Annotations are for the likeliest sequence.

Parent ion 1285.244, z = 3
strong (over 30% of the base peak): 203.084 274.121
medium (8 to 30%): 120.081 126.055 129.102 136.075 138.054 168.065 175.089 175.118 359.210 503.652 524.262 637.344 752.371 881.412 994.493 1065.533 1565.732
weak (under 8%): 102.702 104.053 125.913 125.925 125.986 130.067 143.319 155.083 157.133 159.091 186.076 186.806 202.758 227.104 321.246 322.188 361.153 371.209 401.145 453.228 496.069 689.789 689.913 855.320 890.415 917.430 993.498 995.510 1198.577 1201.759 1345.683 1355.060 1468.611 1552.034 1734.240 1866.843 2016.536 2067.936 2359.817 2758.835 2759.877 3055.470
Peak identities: 175.118 is y1, 322.188 is y2, 453.228 is y3, 524.262 is y4, 637.344 is y5, 752.371 is y6, 881.412 is y7, 994.493 is y8, 1065.533 is y9, 1565.732 is y14, 1866.843 is y17, 1734.240 is y33 2+, 203.084 is b2, 274.121 is b3, 917.430 is b9, 175.089 is a2, 361.153 is internal LCGS, 104.053 is immonium M, 120.081 is immonium F
Shortlist:
1. MAAISESNINLCGSHCGVSIGEDGPSQMALEDLAMFR - 0.90
Formula: C159H257N45O56S5; Monoisotopic mass: 3852.7249 Da; Intensity explained: 56%; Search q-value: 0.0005; Protein match: Transketolase (TKT, P29401); Taxon: Homo sapiens; Neutral mass: 3852.710 Da

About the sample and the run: Species listed for the study: Mycobacterium tuberculosis and Homo sapiens. The sample: extract: FASP tryptic digest. Digestion of the proteins employed trypsin. Acquisition details: instrument Q Exactive, fragmentation HCD.